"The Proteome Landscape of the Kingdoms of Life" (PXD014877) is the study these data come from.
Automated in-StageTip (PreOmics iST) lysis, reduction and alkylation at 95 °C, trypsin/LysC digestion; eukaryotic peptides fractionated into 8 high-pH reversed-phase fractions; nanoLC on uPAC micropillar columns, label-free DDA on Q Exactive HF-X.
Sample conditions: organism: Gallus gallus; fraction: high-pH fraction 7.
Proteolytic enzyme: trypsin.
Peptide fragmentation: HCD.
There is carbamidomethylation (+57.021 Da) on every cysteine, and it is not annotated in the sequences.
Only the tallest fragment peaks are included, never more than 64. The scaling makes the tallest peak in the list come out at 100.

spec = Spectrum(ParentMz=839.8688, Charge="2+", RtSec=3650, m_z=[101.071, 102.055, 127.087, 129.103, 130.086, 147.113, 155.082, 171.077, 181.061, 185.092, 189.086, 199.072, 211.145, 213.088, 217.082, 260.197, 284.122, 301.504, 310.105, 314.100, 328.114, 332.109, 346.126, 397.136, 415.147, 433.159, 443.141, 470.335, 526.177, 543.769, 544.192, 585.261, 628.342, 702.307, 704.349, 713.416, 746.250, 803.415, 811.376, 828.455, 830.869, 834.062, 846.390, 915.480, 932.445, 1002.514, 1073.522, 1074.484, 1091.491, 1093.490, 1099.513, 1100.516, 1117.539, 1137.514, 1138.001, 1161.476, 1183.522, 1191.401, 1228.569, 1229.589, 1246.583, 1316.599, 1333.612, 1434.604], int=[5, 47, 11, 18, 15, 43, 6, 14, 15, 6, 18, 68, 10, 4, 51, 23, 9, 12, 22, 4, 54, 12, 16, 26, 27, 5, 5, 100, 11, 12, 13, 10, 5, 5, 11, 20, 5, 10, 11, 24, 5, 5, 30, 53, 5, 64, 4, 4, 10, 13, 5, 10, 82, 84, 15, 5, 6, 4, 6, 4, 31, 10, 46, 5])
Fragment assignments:
m/z 147.113: y1 +K
m/z 260.197: y2 +I
m/z 470.335: y4 +PL
m/z 713.416: y6 +NE
m/z 828.455: y7 +D
m/z 915.480: y8 +S
m/z 1002.514: y9 +S
m/z 1117.539: y10 +D
m/z 1246.583: y11 +E
m/z 1333.612: y12 +S
m/z 217.082: b2 +ES
m/z 346.126: b3 +E
m/z 433.159: b4 +S
m/z 129.103: y1-H2O
m/z 130.086: y1-NH3
m/z 1100.516: y10-NH3
m/z 1228.569: y11-H2O
m/z 1316.599: y12-NH3
m/z 199.072: b2-H2O
m/z 328.114: b3-H2O
m/z 415.147: b4-H2O
m/z 544.192: b5-H2O
m/z 746.250: b7-H2O
m/z 1191.401: b11-H2O
m/z 102.055: a1
m/z 189.086: a2
m/z 830.869: parent-H2O(2+)
m/z 211.145: int(PL)
m/z 314.100: int(SED-H2O)
m/z 332.109: int(SED)
Likeliest peptide: ESESEDSSDNEPLIK, 0.99
PTMs: none | Molecular formula: C67H107N17O33 | Explained intensity: 69% | Source protein: Protein DEK (DEK, A0A8V0Y1P8) | Position in protein: 294-308 | Order taken from the database: E1-S2, N10-E11, P12-L13